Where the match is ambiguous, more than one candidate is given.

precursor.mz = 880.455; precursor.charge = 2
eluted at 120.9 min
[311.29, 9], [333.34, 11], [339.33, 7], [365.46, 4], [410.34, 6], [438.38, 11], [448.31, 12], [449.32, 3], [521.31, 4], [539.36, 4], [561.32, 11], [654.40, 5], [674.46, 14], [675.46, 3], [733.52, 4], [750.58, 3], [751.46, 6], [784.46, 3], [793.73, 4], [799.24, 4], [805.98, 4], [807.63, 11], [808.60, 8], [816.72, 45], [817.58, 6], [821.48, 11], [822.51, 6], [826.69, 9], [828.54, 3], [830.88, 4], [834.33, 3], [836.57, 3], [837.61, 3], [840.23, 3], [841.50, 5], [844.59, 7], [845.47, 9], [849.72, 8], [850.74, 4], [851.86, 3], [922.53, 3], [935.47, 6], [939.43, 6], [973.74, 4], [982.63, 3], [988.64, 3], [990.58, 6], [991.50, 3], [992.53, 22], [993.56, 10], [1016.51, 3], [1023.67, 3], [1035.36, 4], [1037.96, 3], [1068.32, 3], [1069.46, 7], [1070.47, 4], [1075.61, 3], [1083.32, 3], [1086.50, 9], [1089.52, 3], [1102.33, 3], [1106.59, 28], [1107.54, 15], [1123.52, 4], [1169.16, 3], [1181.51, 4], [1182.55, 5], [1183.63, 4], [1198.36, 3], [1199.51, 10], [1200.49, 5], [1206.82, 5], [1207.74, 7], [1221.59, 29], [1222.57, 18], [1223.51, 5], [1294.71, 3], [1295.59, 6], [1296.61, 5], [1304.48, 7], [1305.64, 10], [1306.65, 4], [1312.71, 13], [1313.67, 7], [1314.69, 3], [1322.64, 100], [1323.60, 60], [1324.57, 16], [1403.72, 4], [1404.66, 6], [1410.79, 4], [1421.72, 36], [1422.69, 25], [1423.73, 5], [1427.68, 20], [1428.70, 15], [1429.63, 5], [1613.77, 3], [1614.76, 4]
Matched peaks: y2+ +WK 333.34, y3+ +D 448.31, y4+ +L 561.32, y5+ +L 674.46, y6+ +F 821.48, y7+ +N 935.47, y8+ +G 992.53, y9+ +N 1106.59, y10+ +D 1221.59, y11+ +T 1322.64, y12+ +V 1421.72, y14++ +PI 816.72, b4+ 339.33, b5+ +V 438.38, b6+ +T 539.36, b7+ +D 654.40, b10+ +NGN 939.43, b11+ +F 1086.50, b12+ +L 1199.51, b13+ +L 1312.71, b14+ +D 1427.68, b15+ +W 1613.77, y9-NH3+ 1089.52, y11-NH3+ 1305.64, y12-H2O+ 1403.72, y12-NH3+ 1404.66, y14-H2O++ 807.63, b6-H2O+ 521.31, b8-NH3+ 751.46, b10-NH3+ 922.53, b11-NH3+ 1069.46, b12-NH3+ 1182.55, b13-H2O+ 1294.71, b13-NH3+ 1295.59, b14-NH3+ 1410.79, a4+ 311.29, a5+ 410.34, y3+ isotope 449.32, y5+ isotope 675.46, y6+ isotope 822.51, y8+ isotope 993.56, b11-NH3+ isotope 1070.47, y9+ isotope 1107.54, b12-NH3+ isotope 1183.63, b12+ isotope 1200.49, y10+ isotope 1222.57, b13-NH3+ isotope 1296.61, y11-NH3+ isotope 1306.65, b13+ isotope 1313.67, y11+ isotope 1323.60, y12+ isotope 1422.69, b14+ isotope 1428.70
Best match: AGPIVTDNGNFLLDWK
Probability correct: 99%
Share of listed intensity explained: 76%; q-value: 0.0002; Residues whose order the peaks leave open: A1-G2, P3-I4

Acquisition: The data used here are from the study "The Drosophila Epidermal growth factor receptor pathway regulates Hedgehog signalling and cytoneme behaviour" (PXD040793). The sample originates from Drosophila melanogaster. Recorded for this sample: material: whole larvae; genotype: act-Gal4, Gal80ts > UAS-Ihog-RFP; treatment: RFP-Trap pull-down of Ihog-RFP; time: 18 h transgene expression; extract: RFP-Trap immunoprecipitate. enzyme=trypsin. The peptide ions were fragmented by CID; the mass spectrometer was LTQ Orbitrap Velos. Fragment tolerance: 0.5 m/z.